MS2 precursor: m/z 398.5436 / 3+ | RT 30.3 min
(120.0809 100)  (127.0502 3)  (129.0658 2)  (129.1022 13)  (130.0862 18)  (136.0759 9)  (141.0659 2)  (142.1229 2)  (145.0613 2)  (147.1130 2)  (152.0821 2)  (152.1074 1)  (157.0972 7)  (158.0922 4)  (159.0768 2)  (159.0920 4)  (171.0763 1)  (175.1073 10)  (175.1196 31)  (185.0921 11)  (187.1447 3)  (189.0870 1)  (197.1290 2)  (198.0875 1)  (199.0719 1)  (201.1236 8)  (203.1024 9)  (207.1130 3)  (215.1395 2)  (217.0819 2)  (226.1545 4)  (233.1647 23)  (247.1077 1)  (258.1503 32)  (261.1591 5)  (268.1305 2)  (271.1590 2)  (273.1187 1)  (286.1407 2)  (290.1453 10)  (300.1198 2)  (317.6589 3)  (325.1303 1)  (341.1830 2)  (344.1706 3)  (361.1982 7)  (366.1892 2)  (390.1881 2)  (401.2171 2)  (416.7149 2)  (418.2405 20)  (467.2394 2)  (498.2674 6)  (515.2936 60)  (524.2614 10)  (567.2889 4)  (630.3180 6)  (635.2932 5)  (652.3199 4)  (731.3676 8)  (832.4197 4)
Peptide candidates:
* FLTTTDPKDR, probability 0.99
Molecular formula: C52H84N14O18 | Calculated monoisotopic mass: 1192.6088 Da | Protein match: Uncharacterized protein (TDE_2751, Q73J25) | Position in protein: 68-77 | Neutral mass: 1192.609 Da
Fragment annotation:
(120.0809 100)[imm F]  (127.0502 3)[unassigned]  (129.0658 2)[unassigned]  (129.1022 13)[unassigned]  (130.0862 18)[unassigned]  (136.0759 9)[unassigned]  (141.0659 2)[unassigned]  (142.1229 2)[unassigned]  (145.0613 2)[unassigned]  (147.1130 2)[unassigned]  (152.0821 2)[unassigned]  (152.1074 1)[unassigned]  (157.0972 7)[unassigned]  (158.0922 4)[y1-NH3]  (159.0768 2)[unassigned]  (159.0920 4)[unassigned]  (171.0763 1)[unassigned]  (175.1073 10)[int(TT-CO)]  (175.1196 31)[y1]  (185.0921 11)[int(TT-H2O)]  (187.1447 3)[int(LT-CO)]  (189.0870 1)[int(TD-CO)]  (197.1290 2)[int(LT-H2O)]  (198.0875 1)[unassigned]  (199.0719 1)[int(TD-H2O)]  (201.1236 8)[unassigned]  (203.1024 9)[int(TT)]  (207.1130 3)[unassigned]  (215.1395 2)[int(LT)]  (217.0819 2)[int(TD)]  (226.1545 4)[int(PK)]  (233.1647 23)[a2]  (247.1077 1)[unassigned]  (258.1503 32)[y4²⁺]  (261.1591 5)[b2]  (268.1305 2)[unassigned]  (271.1590 2)[unassigned]  (273.1187 1)[y2-NH3]  (286.1407 2)[unassigned]  (290.1453 10)[y2]  (300.1198 2)[unassigned]  (317.6589 3)[unassigned]  (325.1303 1)[unassigned]  (341.1830 2)[int(DPK)]  (344.1706 3)[unassigned]  (361.1982 7)[unassigned]  (366.1892 2)[y6²⁺]  (390.1881 2)[unassigned]  (401.2171 2)[y3-NH3]  (416.7149 2)[y7²⁺]  (418.2405 20)[y3]  (467.2394 2)[y8²⁺]  (498.2674 6)[y4-NH3]  (515.2936 60)[y4]  (524.2614 10)[unassigned]  (567.2889 4)[unassigned]  (630.3180 6)[y5]  (635.2932 5)[unassigned]  (652.3199 4)[unassigned]  (731.3676 8)[y6]  (832.4197 4)[y7]

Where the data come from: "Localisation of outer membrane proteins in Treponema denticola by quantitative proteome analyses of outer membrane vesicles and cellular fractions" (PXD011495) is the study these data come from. The biological material was derived from Treponema denticola ATCC 35405. Conditions of this sample: strain: ATCC 35405. Cleaved with trypsin. The instrument in this experiment was Q Exactive.